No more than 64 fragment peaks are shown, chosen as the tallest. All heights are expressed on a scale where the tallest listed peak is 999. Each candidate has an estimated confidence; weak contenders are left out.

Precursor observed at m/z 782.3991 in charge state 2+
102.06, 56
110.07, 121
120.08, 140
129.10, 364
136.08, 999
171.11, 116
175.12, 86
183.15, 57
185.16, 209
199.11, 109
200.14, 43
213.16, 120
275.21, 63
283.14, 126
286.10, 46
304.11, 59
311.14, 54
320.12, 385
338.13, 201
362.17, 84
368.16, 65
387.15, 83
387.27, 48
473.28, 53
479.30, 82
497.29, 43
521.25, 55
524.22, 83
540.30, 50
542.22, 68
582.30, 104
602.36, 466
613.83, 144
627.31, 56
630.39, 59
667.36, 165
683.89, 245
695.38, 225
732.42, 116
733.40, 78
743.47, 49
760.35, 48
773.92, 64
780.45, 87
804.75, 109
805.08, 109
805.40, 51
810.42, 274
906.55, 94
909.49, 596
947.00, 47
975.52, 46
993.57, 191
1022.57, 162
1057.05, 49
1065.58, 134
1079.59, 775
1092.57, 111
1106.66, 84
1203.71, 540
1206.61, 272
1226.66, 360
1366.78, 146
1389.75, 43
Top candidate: SSYFGIVDLCGFKK
Reliability: 99%
Other contenders: none
Monoisotopic mass: 1562.7803 Da
Precursor mass error: +2.1 ppm
Intensity explained: 57%
Protein: Glycoside hydrolase family 2 sugar binding (Amuc_0290, B2UMS6)
Matched peaks:
y2: 275.21
y4: 479.30
y5: 582.30
y6: 695.38
y7: 810.42
y8: 909.49
y9: 1022.57
y10: 1079.59
y10^2+: 540.30
y11: 1226.66
y11^2+: 613.83
b3: 338.13
b5: 542.22
y1-H2O: 129.10
b3-H2O: 320.12
b5-H2O: 524.22
internal GI: 171.11
internal IV-CO: 185.16
internal IV: 213.16
internal YF-CO: 283.14
internal YF: 311.14
internal YFG: 368.16
imm. F: 120.08
imm. Y: 136.08
Probable second peptide in the scan: TPYPLSYLKDVIR/2 at m/z 782.94, with y1 175.12, b2 199.11, b3 362.17, y3 387.27, y5 630.39, y6 743.47, y8 993.57, y9 1106.66, y10 1203.71, y11 1366.78

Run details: The sample originates from Akkermansia muciniphila ATCC BAA-835. Recorded for this sample: strain: MucT (ATCC BAA-835); material: cells; medium: basal medium; treatment: vehicle control; time: 21 h. Cleavage enzyme: trypsin. The instrument was Orbitrap Exploris 480, and the fragmentation method was HCD.